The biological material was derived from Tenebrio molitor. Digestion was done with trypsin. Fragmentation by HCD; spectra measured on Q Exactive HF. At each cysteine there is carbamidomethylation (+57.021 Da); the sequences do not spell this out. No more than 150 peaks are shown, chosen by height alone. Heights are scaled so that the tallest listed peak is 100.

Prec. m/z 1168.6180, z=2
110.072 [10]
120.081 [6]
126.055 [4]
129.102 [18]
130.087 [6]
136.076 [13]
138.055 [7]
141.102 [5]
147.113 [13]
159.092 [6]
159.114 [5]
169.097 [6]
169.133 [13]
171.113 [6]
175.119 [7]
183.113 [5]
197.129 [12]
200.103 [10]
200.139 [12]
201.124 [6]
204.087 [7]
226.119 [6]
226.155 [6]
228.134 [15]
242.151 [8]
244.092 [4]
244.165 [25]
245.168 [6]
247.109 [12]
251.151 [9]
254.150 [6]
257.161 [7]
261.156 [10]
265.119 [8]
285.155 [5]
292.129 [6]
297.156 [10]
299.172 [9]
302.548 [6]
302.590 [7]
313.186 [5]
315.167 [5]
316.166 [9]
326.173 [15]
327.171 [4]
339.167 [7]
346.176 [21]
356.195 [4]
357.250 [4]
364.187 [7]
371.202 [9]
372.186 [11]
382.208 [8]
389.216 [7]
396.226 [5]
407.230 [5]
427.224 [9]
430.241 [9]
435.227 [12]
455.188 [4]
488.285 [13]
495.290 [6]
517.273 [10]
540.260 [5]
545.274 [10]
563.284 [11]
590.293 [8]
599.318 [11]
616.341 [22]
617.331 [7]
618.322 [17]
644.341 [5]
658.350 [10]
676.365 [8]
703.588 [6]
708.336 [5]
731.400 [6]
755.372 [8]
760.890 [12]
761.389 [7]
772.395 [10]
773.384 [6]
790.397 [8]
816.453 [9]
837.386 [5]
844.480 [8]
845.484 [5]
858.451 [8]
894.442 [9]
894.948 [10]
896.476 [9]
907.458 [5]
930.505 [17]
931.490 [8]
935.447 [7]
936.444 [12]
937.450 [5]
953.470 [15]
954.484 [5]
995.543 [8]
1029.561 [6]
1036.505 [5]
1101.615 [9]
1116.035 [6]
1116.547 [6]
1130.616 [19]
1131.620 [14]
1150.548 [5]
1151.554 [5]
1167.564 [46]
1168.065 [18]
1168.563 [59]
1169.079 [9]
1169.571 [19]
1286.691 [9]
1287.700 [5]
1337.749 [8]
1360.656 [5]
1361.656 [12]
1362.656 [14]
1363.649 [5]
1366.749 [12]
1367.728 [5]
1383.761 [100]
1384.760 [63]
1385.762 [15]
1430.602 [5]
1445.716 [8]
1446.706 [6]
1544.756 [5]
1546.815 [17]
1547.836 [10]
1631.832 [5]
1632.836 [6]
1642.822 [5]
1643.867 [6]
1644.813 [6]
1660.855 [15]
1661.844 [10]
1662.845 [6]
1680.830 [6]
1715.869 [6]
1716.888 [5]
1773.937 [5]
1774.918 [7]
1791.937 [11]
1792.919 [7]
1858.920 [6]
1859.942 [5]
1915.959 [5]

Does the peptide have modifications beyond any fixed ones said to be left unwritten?
No reportable modification.

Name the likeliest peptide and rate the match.
YTVAQLNYPGVTVNSIQVQNK (secure)

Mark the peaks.
129.10: y1-H2O, 130.09: y1-NH3, 136.08: imm Y, 147.11: y1, 171.11: int(VA), 183.11: int(TV-H2O), 200.10: int(AQ), 200.14: int(LN-CO), 201.12: int(TV), 228.13: int(LN), 242.15: int(QL), 247.11: b2-H2O, 254.15: int(PGV), 261.16: y2, 265.12: b2, 297.16: int(TVN-H2O), 299.17: int(VAQ), 313.19: int(AQL), 315.17: int(TVN), 346.18: b3-H2O, 356.20: int(QLN), 364.19: b3, 371.20: y3-H2O, 372.19: y3-NH3, 389.22: y3, 407.23: a4, 435.23: b4, 488.29: y4, 545.27: b5-H2O, 563.28: b5, 599.32: y5-NH3, 616.34: y5, 658.35: b6-H2O, 676.37: b6, 772.40: b7-H2O, 773.38: b7-NH3, 790.40: b7, 816.45: y7, 930.51: y8, 935.45: b8-H2O, 936.44: b8-NH3, 937.45: b8-NH3 M+1, 953.47: b8, 1029.56: y9, 1130.62: y10, 1131.62: y10 M+1, 1286.69: y12, 1287.70: y12 M+1, 1366.75: y13-NH3, 1383.76: y13, 1384.76: y13 M+1, 1385.76: y13 M+2, 1546.82: y14, 1642.82: y15-H2O, 1643.87: y15-NH3, 1660.86: y15, 1773.94: y16

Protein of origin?
C2H2-type domain-containing protein (GEV33_014143, A0A8J6H666), residues 567 to 587.

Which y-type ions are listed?
y1, y2, y3, y4, y5, y7, y8, y9, y10, y12, y13, y14, y15 and y16.